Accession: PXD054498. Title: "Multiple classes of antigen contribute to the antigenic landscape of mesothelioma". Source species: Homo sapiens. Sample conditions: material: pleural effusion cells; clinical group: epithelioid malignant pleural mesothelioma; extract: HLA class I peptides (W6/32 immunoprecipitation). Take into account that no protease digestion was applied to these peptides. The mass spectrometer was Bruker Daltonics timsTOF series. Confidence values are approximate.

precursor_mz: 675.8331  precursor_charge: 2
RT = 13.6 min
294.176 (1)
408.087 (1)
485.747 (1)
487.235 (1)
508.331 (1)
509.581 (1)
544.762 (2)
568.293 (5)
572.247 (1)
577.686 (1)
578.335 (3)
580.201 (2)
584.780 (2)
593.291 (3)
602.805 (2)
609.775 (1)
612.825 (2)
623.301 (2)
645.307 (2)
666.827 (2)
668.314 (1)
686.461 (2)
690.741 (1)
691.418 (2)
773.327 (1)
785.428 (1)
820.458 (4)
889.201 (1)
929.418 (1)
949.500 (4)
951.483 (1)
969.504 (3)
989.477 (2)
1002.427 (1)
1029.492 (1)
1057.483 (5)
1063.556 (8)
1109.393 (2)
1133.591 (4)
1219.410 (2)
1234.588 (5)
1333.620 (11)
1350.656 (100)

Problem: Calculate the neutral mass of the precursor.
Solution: Taking the proton mass 1.00728 off the m/z and then multiplying by 2 gives 1349.652 Da.

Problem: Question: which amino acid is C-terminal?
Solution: F, phenylalanine.

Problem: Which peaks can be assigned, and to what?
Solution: 294.18 = y2; 578.34 = y4; 691.42 = y5; 820.46 = y6; 949.50 = y7; 1063.56 = y8; 773.33 = b7; 929.42 = b8; 1057.48 = b9; 593.29 = b10++; 623.30 = y10-H2O++; 584.78 = b10-NH3++; 1029.49 = a9; 666.83 = p-H2O++; 1350.66 = p

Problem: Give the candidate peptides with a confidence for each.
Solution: SEANEELRQKF
Certainty: 0.99